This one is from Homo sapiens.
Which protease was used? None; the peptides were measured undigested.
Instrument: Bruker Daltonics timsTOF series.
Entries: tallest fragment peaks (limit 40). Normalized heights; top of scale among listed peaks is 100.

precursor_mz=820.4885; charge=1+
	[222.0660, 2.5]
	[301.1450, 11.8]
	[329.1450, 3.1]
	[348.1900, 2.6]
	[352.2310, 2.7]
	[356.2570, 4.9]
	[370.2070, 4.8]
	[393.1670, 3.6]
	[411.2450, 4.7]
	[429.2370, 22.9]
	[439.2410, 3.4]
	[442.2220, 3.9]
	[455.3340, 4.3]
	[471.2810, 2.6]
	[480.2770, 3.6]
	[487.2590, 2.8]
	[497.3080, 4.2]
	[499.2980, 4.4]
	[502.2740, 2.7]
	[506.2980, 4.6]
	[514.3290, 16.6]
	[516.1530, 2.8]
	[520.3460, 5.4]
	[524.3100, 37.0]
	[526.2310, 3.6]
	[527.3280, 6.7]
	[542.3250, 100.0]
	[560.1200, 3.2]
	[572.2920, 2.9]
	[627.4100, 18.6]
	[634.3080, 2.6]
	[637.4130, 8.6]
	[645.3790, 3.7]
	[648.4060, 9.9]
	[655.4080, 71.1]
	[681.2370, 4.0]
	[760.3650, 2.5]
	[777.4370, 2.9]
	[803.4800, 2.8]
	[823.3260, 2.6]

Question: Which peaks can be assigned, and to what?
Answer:
301.1450	b4
429.2370	b5
514.3290	a6
520.3460	y4
524.3100	b6-H2O
542.3250	b6
627.4100	a7
637.4130	b7-H2O
648.4060	y6
655.4080	b7

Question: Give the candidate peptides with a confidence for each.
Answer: TAGAKLLF
Est. probability: 0.99